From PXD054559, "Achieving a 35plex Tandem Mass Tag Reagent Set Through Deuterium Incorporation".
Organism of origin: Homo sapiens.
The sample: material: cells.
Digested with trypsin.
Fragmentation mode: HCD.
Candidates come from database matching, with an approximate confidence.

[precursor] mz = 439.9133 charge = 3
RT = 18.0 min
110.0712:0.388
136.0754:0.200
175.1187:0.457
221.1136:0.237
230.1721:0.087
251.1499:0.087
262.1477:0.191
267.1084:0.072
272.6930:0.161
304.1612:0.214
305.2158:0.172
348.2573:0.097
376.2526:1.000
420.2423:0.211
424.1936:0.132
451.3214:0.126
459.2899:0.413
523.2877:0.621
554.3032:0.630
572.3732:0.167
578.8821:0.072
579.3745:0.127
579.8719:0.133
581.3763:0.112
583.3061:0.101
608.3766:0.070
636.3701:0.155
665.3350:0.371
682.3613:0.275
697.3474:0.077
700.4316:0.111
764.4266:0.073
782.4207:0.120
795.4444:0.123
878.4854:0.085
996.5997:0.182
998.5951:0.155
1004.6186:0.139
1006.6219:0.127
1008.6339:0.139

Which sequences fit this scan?
[TMTpro]-AM[Oxidation]LQLHER
P(correct): 99%

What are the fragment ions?
* 110.0712 = H immonium
* 175.1187 = y1
* 221.1136 = y3²⁺
* 251.1499 = internal LH
* 267.1084 = internal HE
* 304.1612 = y2
* 305.2158 = cleaved tag
* 348.2573 = a1
* 376.2526 = b1
* 424.1936 = y3-NH3
* 459.2899 = b2-CH4SO
* 523.2877 = b2
* 554.3032 = y4
* 572.3732 = b3-CH4SO
* 608.3766 = a3
* 636.3701 = b3
* 665.3350 = y5-NH3
* 682.3613 = y5
* 700.4316 = b4-CH4SO
* 764.4266 = b4
* 795.4444 = y6
* 878.4854 = y7-CH4SO